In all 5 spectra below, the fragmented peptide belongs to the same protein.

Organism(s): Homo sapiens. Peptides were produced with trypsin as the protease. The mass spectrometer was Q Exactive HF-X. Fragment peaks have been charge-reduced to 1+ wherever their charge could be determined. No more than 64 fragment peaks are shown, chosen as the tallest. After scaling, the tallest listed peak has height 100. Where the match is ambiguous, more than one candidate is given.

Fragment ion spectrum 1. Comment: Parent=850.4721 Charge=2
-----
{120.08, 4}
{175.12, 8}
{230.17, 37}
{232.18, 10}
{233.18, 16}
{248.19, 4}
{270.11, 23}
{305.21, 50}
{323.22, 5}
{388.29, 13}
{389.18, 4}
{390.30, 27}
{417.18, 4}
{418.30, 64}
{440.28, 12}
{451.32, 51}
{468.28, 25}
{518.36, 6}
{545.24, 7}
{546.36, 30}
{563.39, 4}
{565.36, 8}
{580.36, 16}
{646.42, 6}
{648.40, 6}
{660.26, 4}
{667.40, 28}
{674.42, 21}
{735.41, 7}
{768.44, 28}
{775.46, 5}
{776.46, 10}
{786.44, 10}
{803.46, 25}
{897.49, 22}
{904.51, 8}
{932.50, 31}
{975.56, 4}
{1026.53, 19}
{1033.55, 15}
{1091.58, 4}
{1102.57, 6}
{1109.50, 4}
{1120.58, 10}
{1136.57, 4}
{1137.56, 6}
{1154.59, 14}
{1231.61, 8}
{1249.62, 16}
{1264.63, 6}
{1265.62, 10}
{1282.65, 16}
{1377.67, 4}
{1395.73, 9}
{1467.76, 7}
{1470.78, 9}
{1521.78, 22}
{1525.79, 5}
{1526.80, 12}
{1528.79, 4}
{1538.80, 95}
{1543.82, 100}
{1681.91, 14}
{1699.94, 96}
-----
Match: [TMTpro]-LQQEETSEK[TMTpro] - 99%
Explained peaks:
* 305.21 = cleaved tag
* 390.30 = a1
* 418.30 = b1
* 451.32 = y1
* 518.36 = a2
* 546.36 = b2
* 580.36 = y2
* 646.42 = a3
* 667.40 = y3
* 674.42 = b3
* 768.44 = y4
* 775.46 = a4
* 803.46 = b4
* 897.49 = y5
* 904.51 = a5
* 932.50 = b5
* 1026.53 = y6
* 1033.55 = b6
* 1102.57 = b7-H2O
* 1120.58 = b7
* 1136.57 = y7-H2O
* 1137.56 = y7-NH3
* 1154.59 = y7
* 1231.61 = b8-H2O
* 1249.62 = b8
* 1264.63 = y8-H2O
* 1265.62 = y8-NH3
* 1282.65 = y8
* 1699.94 = parent

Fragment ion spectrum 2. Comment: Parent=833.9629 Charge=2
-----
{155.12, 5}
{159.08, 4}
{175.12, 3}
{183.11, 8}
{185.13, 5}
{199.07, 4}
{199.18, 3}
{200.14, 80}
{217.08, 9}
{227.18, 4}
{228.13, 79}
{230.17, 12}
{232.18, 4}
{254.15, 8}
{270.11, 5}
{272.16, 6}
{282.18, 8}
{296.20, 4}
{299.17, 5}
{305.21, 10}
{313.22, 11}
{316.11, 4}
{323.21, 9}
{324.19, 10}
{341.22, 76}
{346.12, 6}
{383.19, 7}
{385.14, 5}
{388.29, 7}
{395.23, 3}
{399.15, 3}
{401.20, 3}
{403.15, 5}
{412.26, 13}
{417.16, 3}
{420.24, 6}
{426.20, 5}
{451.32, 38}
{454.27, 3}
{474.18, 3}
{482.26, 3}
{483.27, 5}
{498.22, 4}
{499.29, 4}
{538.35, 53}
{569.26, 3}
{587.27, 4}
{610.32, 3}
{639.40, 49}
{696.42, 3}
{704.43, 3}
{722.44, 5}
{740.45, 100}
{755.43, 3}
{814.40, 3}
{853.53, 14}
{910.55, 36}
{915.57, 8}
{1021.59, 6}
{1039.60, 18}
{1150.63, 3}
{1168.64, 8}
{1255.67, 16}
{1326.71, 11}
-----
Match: NLLASEEGITTSK[TMTpro] - 99%
Explained peaks:
* 159.08 = int(AS)
* 185.13 = int(LA)
* 199.07 = int(SE-H2O)
* 199.18 = int(LL-CO)
* 200.14 = a2
* 217.08 = int(SE)
* 227.18 = int(LL)
* 228.13 = b2
* 254.15 = int(LAS-H2O)
* 272.16 = int(LAS)
* 305.21 = cleaved tag
* 313.22 = a3
* 316.11 = int(EEG)
* 323.21 = b3-H2O
* 324.19 = b3-NH3
* 341.22 = b3
* 346.12 = int(SEE)
* 395.23 = b4-NH3
* 401.20 = int(LASE)
* 403.15 = int(SEEG)
* 412.26 = b4
* 417.16 = int(ASEE)
* 451.32 = y1
* 482.26 = b5-NH3
* 499.29 = b5
* 538.35 = y2
* 610.32 = b6-H2O
* 639.40 = y3
* 722.44 = y4-H2O
* 740.45 = y4
* 814.40 = b8
* 853.53 = y5
* 910.55 = y6
* 1021.59 = y7-H2O
* 1039.60 = y7
* 1150.63 = y8-H2O
* 1168.64 = y8
* 1255.67 = y9
* 1326.71 = y10

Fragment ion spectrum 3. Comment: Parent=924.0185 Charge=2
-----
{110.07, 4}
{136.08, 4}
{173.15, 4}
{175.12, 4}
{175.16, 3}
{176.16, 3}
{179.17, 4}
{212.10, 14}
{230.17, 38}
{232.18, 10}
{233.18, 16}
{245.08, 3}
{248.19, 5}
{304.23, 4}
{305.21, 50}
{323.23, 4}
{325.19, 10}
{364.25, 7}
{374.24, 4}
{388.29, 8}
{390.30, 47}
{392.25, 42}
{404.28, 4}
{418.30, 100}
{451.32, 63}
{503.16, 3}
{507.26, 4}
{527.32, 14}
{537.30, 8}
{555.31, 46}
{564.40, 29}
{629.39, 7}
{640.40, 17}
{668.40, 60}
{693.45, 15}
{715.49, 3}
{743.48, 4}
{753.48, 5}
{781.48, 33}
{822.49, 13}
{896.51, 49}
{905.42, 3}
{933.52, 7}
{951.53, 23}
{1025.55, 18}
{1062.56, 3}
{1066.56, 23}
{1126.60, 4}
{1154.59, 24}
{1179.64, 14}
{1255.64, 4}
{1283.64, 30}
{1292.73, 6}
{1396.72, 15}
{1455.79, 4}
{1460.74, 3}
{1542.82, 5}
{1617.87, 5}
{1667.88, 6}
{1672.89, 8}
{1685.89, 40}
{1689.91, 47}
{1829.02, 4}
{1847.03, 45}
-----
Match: [TMTpro]-SYLIDEEELK[TMTpro] - 99%
Explained peaks:
* 136.08 = imm Y
* 245.08 = int(DE)
* 305.21 = cleaved tag
* 364.25 = a1
* 392.25 = b1
* 451.32 = y1
* 503.16 = int(DEEE)
* 527.32 = a2
* 537.30 = b2-H2O
* 555.31 = b2
* 564.40 = y2
* 640.40 = a3
* 668.40 = b3
* 693.45 = y3
* 753.48 = a4
* 781.48 = b4
* 822.49 = y4
* 896.51 = b5
* 933.52 = y5-H2O
* 951.53 = y5
* 1025.55 = b6
* 1066.56 = y6
* 1126.60 = a7
* 1154.59 = b7
* 1179.64 = y7
* 1255.64 = a8
* 1283.64 = b8
* 1292.73 = y8
* 1396.72 = b9
* 1455.79 = y9
* 1847.03 = parent

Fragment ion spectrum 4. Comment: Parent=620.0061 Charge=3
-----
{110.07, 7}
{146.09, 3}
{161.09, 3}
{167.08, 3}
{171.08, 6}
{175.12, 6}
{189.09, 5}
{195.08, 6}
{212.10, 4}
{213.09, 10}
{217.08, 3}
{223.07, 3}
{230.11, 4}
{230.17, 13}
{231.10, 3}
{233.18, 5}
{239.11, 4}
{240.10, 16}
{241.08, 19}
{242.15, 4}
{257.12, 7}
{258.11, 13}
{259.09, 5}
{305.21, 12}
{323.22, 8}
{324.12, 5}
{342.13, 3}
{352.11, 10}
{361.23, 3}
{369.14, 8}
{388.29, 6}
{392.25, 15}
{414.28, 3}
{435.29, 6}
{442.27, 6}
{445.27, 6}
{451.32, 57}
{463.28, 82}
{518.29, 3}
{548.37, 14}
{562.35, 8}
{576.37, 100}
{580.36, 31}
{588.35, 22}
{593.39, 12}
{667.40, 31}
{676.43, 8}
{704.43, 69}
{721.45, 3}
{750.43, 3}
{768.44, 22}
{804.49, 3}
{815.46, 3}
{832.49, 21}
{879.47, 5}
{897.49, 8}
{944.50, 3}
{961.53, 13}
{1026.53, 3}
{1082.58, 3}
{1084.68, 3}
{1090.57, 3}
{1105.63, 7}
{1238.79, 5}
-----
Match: [TMTpro]-SALQQEETSEK[TMTpro] - 99%
Explained peaks:
* 161.09 = int(TS-CO)
* 171.08 = int(TS-H2O)
* 189.09 = int(TS)
* 213.09 = int(ET-H2O)
* 217.08 = int(SE)
* 230.11 = int(QE-CO)
* 231.10 = int(ET)
* 240.10 = int(QE-H2O)
* 241.08 = int(EE-H2O)
* 242.15 = int(LQ)
* 257.12 = int(QQ)
* 258.11 = int(QE)
* 259.09 = int(EE)
* 305.21 = cleaved tag
* 392.25 = b1
* 435.29 = a2
* 445.27 = b2-H2O
* 451.32 = y1
* 463.28 = b2
* 548.37 = a3
* 562.35 = y2-H2O
* 576.37 = b3
* 580.36 = y2
* 667.40 = y3
* 676.43 = a4
* 704.43 = b4
* 750.43 = y4-H2O
* 768.44 = y4
* 804.49 = a5
* 815.46 = b5-NH3
* 832.49 = b5
* 879.47 = y5-H2O
* 897.49 = y5
* 944.50 = b6-NH3
* 961.53 = b6
* 1026.53 = y6
* 1090.57 = b7

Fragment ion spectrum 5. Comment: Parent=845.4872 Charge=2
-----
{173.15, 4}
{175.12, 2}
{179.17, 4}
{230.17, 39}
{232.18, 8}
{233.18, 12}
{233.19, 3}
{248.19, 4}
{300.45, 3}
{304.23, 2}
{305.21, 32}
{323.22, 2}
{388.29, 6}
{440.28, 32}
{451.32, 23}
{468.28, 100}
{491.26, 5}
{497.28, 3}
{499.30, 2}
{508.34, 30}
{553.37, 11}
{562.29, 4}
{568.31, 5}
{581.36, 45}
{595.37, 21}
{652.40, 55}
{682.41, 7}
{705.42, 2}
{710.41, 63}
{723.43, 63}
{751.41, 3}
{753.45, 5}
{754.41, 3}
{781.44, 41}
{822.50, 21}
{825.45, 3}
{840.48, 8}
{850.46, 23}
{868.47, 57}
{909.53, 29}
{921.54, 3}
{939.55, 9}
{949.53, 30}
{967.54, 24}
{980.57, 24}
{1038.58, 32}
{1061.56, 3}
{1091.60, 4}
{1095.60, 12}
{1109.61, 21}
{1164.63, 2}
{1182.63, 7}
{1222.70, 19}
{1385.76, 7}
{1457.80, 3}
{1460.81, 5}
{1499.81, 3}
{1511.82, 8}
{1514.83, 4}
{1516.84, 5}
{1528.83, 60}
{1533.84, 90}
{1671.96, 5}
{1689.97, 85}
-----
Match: [TMTpro]-YIEASVAGSGK[TMTpro] - 99%
Explained peaks:
* 305.21 = cleaved tag
* 440.28 = a1
* 451.32 = y1
* 468.28 = b1
* 508.34 = y2
* 553.37 = a2
* 581.36 = b2
* 595.37 = y3
* 652.40 = y4
* 682.41 = a3
* 705.42 = y5-H2O
* 710.41 = b3
* 723.43 = y5
* 753.45 = a4
* 781.44 = b4
* 822.50 = y6
* 840.48 = a5
* 850.46 = b5-H2O
* 868.47 = b5
* 909.53 = y7
* 939.55 = a6
* 949.53 = b6-H2O
* 967.54 = b6
* 980.57 = y8
* 1038.58 = b7
* 1091.60 = y9-H2O
* 1095.60 = b8
* 1109.61 = y9
* 1164.63 = b9-H2O
* 1182.63 = b9
* 1222.70 = y10
* 1689.97 = parent

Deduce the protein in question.
Myomesin-1 (MYOM1, P52179).